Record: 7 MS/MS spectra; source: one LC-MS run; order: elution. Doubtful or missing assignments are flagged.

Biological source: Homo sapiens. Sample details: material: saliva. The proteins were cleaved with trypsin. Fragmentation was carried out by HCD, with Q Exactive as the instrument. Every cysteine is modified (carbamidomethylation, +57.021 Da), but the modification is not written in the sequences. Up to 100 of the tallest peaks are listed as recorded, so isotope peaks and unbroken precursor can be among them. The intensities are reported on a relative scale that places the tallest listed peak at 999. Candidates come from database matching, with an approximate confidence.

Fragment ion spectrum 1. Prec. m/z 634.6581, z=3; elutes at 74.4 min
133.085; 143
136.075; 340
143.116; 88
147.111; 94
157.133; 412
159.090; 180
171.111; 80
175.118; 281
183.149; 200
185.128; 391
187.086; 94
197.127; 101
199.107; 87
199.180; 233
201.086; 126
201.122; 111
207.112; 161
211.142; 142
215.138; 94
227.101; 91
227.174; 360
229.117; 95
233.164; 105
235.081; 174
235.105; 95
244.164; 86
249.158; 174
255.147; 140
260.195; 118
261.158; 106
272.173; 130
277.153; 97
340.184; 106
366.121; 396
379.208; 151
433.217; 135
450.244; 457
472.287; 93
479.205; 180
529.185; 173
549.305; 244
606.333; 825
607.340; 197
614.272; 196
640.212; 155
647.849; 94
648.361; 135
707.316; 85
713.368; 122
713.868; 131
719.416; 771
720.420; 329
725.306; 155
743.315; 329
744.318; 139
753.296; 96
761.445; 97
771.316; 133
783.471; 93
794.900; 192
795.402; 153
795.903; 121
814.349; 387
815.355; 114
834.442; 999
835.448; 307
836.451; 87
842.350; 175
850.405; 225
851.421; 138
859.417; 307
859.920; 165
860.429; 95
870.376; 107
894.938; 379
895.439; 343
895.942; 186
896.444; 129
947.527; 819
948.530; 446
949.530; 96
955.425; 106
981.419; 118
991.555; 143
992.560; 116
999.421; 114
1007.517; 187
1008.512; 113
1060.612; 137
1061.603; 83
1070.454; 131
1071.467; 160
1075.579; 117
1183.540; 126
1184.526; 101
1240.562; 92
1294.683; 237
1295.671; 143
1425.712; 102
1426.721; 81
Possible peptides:
* IAEYMN[Ammonia-loss]HLIDIGVAGFR - leaning, 75%
* something else - doubtful, 25%
Neutral mass: 1900.952 Da
Interpreted peaks: immonium Y at 136.075, int(IG-CO) at 143.116, a_2 at 157.133, int(IG) at 171.111, y_1 at 175.118, b_2 at 185.128, int(LI-CO) at 199.180, int(AE) at 201.086, int(ID-CO) at 201.122, int(LI) at 227.174, int(ID) at 229.117, int(N[Ammonia-loss]H) at 235.081, int(MN[Ammonia-loss]H) at 366.121, y_3 at 379.208, y_4-NH3 at 433.217, y_4 at 450.244, int(MN[Ammonia-loss]HL) at 479.205, int(YMN[Ammonia-loss]H) at 529.185, y_5 at 549.305, y_6 at 606.333, y_6 isotope at 607.340, y_12++ at 647.849, y_13++ at 713.368, y_13++ isotope at 713.868, y_7 at 719.416, y_7 isotope at 720.420, y_14++ at 794.900, y_14++ isotope at 795.402, y_14++ 2nd isotope at 795.903, a_7 at 814.349, a_7 isotope at 815.355, y_8 at 834.442, y_8 isotope at 835.448, y_8 2nd isotope at 836.451, b_7 at 842.350, y_15-H2O++ at 850.405, y_15++ at 859.417, y_15++ isotope at 859.920, y_15++ 2nd isotope at 860.429, y_16++ at 894.938, y_16++ isotope at 895.439, y_16++ 2nd isotope at 895.942, y_16++ 3rd isotope at 896.444, y_9 at 947.527, y_9 isotope at 948.530, y_9 2nd isotope at 949.530, b_8 at 955.425, y_10 at 1060.612, b_10 at 1183.540, y_12 at 1294.683, y_13 at 1425.712, y_13 isotope at 1426.721

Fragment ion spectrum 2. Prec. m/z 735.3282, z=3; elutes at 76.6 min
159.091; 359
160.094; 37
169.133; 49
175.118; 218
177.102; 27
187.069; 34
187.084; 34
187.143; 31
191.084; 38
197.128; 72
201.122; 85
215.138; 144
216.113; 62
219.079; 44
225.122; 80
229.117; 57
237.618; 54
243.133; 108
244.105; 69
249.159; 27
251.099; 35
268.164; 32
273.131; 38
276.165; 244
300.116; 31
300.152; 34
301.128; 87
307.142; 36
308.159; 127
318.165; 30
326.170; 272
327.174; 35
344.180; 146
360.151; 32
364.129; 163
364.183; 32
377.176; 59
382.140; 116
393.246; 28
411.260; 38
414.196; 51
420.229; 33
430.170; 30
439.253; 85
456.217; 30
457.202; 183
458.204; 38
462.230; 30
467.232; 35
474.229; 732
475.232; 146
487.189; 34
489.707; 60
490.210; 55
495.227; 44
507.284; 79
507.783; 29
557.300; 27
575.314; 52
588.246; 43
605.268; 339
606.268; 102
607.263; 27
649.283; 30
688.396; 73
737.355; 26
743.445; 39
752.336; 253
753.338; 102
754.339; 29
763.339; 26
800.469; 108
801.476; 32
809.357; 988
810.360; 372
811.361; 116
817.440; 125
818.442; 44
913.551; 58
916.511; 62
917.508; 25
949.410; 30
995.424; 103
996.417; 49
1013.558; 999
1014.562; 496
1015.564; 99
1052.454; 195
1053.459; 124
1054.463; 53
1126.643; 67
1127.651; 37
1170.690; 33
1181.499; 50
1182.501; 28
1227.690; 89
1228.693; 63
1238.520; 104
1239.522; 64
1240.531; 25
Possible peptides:
* MSYLK[Carbamyl]NWGEGWGFMPSDR - fairly confident, 90%
Theoretical neutral mass: 2202.9615 Da
Neutral mass: 2202.963 Da
Stretches of unproven order: M1-S2, K5-W7, G10-W11, S16-D17
Interpreted peaks: immonium W at 159.091, immonium W isotope at 160.094, y_1 at 175.118, int(GE) at 187.069, a_2 at 191.084, int(WG-CO) at 216.113, b_2 at 219.079, y_4++ at 237.618, int(WG) at 244.105, int(SY) at 251.099, int(NW-CO) at 273.131, int(PSD) at 300.116, int(NW) at 301.128, y_3-NH3 at 360.151, b_3-H2O at 364.129, int(SYL) at 364.183, y_3 at 377.176, b_3 at 382.140, int(WGEG) at 430.170, y_4-H2O at 456.217, y_4-NH3 at 457.202, y_4-NH3 isotope at 458.204, a_4 at 467.232, y_4 at 474.229, y_4 isotope at 475.232, int(NWGE) at 487.189, y_8-NH3++ at 489.707, y_8-NH3++ isotope at 490.210, b_4 at 495.227, y_5-NH3 at 588.246, y_5 at 605.268, y_5 isotope at 606.268, y_6 at 752.336, y_6 isotope at 753.338, y_6 2nd isotope at 754.339, b_6-NH3 at 763.339, y_7 at 809.357, y_7 isotope at 810.360, y_7 2nd isotope at 811.361, y_9 at 1052.454, y_9 isotope at 1053.459, y_9 2nd isotope at 1054.463, y_10 at 1181.499, y_10 isotope at 1182.501, y_11 at 1238.520, y_11 isotope at 1239.522, y_11 2nd isotope at 1240.531

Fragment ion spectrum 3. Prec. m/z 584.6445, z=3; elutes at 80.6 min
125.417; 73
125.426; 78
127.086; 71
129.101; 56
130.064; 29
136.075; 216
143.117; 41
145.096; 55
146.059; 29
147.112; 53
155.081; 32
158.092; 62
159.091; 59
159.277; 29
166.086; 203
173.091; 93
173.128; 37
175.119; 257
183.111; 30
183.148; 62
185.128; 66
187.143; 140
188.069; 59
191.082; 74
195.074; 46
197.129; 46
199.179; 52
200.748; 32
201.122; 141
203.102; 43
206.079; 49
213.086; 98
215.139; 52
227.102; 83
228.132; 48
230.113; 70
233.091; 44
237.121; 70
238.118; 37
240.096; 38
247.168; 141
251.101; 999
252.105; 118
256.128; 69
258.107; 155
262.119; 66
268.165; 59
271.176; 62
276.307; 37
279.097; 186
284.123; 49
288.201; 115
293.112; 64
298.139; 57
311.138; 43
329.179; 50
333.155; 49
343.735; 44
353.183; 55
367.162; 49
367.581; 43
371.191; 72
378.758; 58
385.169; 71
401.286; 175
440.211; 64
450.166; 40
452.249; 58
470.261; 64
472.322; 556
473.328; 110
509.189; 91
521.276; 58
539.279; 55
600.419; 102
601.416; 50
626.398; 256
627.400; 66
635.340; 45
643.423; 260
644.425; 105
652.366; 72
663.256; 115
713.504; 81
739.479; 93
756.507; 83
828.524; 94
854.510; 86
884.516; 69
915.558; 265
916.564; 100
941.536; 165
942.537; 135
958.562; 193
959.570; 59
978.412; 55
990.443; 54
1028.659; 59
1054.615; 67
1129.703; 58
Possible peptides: unassigned
Neutral mass: 1750.912 Da

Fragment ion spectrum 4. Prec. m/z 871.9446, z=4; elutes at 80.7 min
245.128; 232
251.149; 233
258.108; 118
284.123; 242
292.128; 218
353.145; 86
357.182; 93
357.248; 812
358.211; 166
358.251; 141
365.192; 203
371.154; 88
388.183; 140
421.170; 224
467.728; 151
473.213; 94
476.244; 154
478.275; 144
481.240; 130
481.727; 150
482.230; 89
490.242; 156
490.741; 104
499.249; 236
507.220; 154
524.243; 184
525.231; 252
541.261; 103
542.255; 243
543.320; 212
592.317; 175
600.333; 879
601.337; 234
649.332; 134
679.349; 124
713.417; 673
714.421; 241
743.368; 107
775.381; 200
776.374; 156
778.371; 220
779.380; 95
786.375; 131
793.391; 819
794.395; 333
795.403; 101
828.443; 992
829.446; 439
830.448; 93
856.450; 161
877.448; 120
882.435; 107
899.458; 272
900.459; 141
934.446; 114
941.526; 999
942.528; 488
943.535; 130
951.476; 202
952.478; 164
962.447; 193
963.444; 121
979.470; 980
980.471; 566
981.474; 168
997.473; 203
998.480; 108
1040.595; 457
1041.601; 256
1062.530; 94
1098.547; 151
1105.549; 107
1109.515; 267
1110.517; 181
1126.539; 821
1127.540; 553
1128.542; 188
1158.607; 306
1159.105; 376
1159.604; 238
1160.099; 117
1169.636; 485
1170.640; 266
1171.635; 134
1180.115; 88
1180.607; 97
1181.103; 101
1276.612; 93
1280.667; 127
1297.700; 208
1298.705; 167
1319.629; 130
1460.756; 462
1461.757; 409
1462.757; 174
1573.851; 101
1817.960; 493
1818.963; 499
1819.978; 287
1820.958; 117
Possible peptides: unknown
Neutral mass: 3483.749 Da

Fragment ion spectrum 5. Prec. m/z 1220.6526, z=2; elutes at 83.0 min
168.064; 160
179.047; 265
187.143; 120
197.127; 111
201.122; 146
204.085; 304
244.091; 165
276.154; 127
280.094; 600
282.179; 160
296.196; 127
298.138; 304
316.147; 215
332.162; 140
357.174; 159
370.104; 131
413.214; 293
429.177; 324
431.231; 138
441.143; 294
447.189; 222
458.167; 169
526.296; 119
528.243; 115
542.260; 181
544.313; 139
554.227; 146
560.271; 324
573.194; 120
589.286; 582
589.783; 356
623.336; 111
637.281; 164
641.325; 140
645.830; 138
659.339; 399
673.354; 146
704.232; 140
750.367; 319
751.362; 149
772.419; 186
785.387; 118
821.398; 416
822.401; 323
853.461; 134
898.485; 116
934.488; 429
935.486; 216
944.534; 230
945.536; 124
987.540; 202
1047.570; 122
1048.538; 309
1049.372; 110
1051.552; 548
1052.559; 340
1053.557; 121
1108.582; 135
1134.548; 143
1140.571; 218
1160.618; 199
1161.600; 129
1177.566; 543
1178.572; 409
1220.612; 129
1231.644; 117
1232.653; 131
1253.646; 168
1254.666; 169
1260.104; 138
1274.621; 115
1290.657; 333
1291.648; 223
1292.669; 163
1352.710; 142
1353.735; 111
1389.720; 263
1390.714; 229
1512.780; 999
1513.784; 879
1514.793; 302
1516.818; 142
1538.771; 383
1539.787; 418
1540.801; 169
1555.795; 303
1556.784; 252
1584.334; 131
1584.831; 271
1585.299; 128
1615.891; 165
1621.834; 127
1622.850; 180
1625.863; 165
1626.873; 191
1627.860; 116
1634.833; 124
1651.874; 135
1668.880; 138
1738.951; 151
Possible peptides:
* DLSMIVLLPNEIDGLQK[Carbamyl]LEEK - doubtful, 20%
* DLSMIVLLPNEIDGLQKLEEK[Carbamyl] - doubtful, 15%
* something else - leaning, 65%
Localization is not certain.
Neutral mass: 2439.291 Da
Interpreted peaks (best match): a_2 at 201.122, y_2 at 276.154, b_3-H2O at 298.138, b_3 at 316.147, b_4-H2O at 429.177, b_4 at 447.189, b_5-H2O at 542.260, b_5 at 560.271, b_6-H2O at 641.325, b_6 at 659.339, b_7 at 772.419, y_8 at 987.540, y_13-NH3 at 1538.771, y_13-NH3 isotope at 1539.787, y_13-NH3 2nd isotope at 1540.801, y_13 at 1555.795, y_14 at 1668.880

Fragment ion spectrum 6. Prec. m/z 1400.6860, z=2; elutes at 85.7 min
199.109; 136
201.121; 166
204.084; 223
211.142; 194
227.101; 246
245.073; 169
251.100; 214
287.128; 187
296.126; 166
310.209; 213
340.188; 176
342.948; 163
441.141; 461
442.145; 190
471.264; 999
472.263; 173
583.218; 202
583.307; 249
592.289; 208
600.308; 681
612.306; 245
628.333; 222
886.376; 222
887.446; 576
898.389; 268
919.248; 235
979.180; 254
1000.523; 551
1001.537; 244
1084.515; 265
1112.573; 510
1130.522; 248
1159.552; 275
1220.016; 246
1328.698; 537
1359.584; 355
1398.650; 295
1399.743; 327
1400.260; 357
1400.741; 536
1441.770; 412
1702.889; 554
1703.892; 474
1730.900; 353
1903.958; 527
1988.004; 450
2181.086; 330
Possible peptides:
* VFQSSAN[Deamidated]YAENFIQSIISTVEPAQR - tentative, 60%
* VFQ[Deamidated]SSANYAENFIQSIISTVEPAQR - doubtful, 10%
* something else - doubtful, 30%
Localization is not certain.
Neutral mass: 2799.357 Da
Interpreted peaks (best match): y_4 at 471.264, y_4 isotope at 472.263, y_5 at 600.308, y_8 at 887.446, b_8 at 898.389, y_9 at 1000.523, y_12 at 1328.698, b_12 at 1359.584, y_13 at 1441.770, y_15 at 1702.889, y_15 isotope at 1703.892, y_19 at 2181.086

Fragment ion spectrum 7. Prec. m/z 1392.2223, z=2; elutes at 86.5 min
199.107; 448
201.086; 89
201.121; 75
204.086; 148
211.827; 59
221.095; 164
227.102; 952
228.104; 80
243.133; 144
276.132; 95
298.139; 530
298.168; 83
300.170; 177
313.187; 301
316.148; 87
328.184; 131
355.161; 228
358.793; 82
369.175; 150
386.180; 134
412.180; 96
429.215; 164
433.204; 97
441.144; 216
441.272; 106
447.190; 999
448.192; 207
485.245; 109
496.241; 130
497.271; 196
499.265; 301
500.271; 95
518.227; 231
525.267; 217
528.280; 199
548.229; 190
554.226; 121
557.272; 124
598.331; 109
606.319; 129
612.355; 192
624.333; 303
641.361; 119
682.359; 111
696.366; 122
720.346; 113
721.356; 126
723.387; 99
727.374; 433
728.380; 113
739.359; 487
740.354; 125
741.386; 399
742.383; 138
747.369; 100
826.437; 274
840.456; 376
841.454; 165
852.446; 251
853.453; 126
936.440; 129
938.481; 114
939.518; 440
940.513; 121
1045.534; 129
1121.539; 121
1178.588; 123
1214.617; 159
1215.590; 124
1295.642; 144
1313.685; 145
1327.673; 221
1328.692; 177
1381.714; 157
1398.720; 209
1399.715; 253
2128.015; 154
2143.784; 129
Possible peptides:
* IAQWLEVVPEQGIVDLSFQLAPEAM - fairly confident, 90%
Theoretical neutral mass: 2782.4252 Da
Species: Homo sapiens
Neutral mass: 2782.430 Da
Stretches of unproven order: I1-Q3, P9-L20, P22-E23, A24-M25
Interpreted peaks: y_2 at 221.095, int(APE) at 298.139, b_3 at 313.187, int(DLS) at 316.148, int(EVV) at 328.184, int(PEQ) at 355.161, int(APEA) at 369.175, int(AQW) at 386.180, int(PEQG) at 412.180, int(WLE) at 429.215, int(LEVV) at 441.272, y_4 at 447.190, y_4 isotope at 448.192, b_4 at 499.265, b_4 isotope at 500.271, y_5 at 518.227, int(PEQGI) at 525.267, int(WLEV) at 528.280, int(QWLE) at 557.272, b_5 at 612.355, int(PEQGIV) at 624.333, b_6-H2O at 723.387, b_6 at 741.386, b_6 isotope at 742.383, b_7 at 840.456, b_7 isotope at 841.454, b_8 at 939.518, b_8 isotope at 940.513